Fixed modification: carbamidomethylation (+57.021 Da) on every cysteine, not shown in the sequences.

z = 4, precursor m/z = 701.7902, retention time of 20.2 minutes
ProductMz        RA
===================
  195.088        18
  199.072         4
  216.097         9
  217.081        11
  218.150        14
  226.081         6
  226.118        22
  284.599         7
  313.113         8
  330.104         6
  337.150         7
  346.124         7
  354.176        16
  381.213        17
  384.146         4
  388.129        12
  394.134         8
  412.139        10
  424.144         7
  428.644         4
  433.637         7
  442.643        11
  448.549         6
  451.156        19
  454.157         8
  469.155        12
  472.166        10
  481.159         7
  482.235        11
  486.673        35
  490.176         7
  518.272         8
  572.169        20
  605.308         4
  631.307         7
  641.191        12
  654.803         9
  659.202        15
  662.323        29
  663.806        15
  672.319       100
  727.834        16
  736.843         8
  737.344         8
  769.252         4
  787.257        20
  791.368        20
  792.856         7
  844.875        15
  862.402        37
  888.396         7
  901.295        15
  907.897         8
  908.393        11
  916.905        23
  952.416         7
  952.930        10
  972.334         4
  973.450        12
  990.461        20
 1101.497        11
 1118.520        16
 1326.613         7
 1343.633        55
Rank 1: GHGCCSQNAGSSEEPQQQAEGSHYAK 99%
PTMs: only the fixed ones
Chemical formula: C110H166N38O45S2
Monoisotopic mass: 2803.1311 Da
Precursor error: +0.2 ppm
Bond coverage: 20 of 25
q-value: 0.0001
Protein match: Transmembrane protein (TGGT1_258820, S7W7M5)
Protein positions: 98-123
Precursor neutral mass: 2803.132 Da
Assigned peaks: y12^2 (672.319), y12 (1343.633), y8 (862.402), b9^2 (486.673), y6 (662.323), y17^2 (916.905), int PQ (226.118), y7 (791.368), b5 (572.169), y9 (990.461), b7 (787.257), b8^2 (451.156), b2 (195.088), y3 (381.213), int PQQ (354.176), y10 (1118.520), y13-H2O^2 (727.834), y15^2 (844.875), y12-NH3^2 (663.806), b8 (901.295), b6 (659.202), y2 (218.150), b6-H2O (641.191), int PQQQ (482.235), int SE (217.081), b8-NH3^2 (442.643), y17-NH3^2 (908.393), y10-NH3 (1101.497), b4 (412.139), int SQ (216.097), y4 (518.272), y17-H2O^2 (907.897), b7^2 (394.134), y13^2+i (737.344), y13^2 (736.843), y14-NH3^2 (792.856), y16^2 (888.396), y18^2 (952.416), int SEE (346.124), y12-NH3 (1326.613), b6^2 (330.104), y12^3 (448.549), int SE-H2O (199.072), b7-H2O (769.252), y5 (605.308), a4 (384.146), b9 (972.334)

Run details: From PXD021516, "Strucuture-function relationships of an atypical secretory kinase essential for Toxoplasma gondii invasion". Organism: Toxoplasma gondii GT1. Digestion enzyme: trypsin. Analysis was carried out on Q Exactive Plus.